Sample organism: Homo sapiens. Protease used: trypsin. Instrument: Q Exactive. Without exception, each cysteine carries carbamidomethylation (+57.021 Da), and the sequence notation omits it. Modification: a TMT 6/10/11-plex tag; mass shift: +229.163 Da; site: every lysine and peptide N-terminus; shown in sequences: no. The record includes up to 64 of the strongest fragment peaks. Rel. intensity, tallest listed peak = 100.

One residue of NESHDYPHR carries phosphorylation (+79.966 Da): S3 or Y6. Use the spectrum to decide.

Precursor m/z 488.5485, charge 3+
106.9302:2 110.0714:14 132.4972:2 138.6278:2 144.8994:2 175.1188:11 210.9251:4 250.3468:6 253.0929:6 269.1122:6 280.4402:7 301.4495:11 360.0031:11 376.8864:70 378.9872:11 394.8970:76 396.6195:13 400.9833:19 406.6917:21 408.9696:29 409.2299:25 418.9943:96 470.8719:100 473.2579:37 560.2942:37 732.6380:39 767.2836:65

The modified residue is Y6: NESHDY[Phospho]PHR. Supporting ion data: b5(2+) at 406.6917, b3 at 560.2942 and y5 at 767.2836. Fit: Y6, not S3.

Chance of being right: 0.99
Ion assignments:
* 767.2836 = y5
* 560.2942 = b3
* 473.2579 = b2
* 409.2299 = y3
* 406.6917 = b5(2+)
* 110.0714 = imm. H
* 175.1188 = y1